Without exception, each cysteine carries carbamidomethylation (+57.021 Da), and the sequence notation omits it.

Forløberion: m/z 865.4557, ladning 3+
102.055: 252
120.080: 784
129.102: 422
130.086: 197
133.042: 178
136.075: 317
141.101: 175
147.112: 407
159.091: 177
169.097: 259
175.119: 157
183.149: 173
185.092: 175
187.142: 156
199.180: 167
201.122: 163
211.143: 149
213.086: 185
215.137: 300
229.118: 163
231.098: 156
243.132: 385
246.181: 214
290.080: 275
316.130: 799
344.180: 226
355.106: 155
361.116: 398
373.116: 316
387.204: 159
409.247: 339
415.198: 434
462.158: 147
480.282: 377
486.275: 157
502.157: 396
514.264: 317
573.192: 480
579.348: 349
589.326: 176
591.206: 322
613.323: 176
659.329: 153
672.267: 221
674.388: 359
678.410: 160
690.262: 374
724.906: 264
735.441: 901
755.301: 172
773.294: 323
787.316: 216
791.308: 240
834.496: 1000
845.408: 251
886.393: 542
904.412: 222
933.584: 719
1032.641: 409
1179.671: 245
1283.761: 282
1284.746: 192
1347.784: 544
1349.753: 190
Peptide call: ETCEAVTIIETPAM[Oxidation]VVVGVVAYVK (confidence 99%)
Mods: oxidation on M14
Molecular formula: C115H192N26O37S2
Error: +2.7 ppm
Explained intensity: 71%
Bond coverage: 16 of 23
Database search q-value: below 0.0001
Measured neutral mass: 2593.345 Da
Order taken from the database: E1-T2, C3-A5, V6-I8, I9-E10, P12-A13
Annotated peaks: y8 (834.496) | y7 (735.441) | internal-PAM[Oxidation] (316.130) | y9 (933.584) | y13 (1347.784) | b8-H2O (886.393) | b5-H2O (573.192) | internal-PAM[Oxidation]V (415.198) | y1-H2O (129.102) | y10 (1032.641) | y1 (147.112) | internal-CEA (361.116) | b4-H2O (502.157) | internal-IE (243.132) | y4 (480.282) | y13^2 (674.388) | y5 (579.348) | y3 (409.247) | b5 (591.206) | imm(Y) (136.075) | b3-H2O (373.116) | internal-TI (215.137) | internal-CE (290.080) | y14^2 (724.906) | internal-PA (169.097) | a1 (102.055) | y11 (1179.671) | internal-IET (344.180) | b8 (904.412) | b6-H2O (672.267) | y2 (246.181) | y1-NH3 (130.086) | b2-H2O (213.086) | imm(C(cam)) (133.042) | internal-PA-CO (141.101) | internal-VT (201.122) | y6 (678.410) | internal-TI-CO (187.142) | b2 (231.098)

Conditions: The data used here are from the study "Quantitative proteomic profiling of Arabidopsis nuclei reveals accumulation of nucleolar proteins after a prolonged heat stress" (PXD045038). Species sampled: Arabidopsis thaliana. Enzyme: trypsin. These spectra were measured on Q Exactive Plus.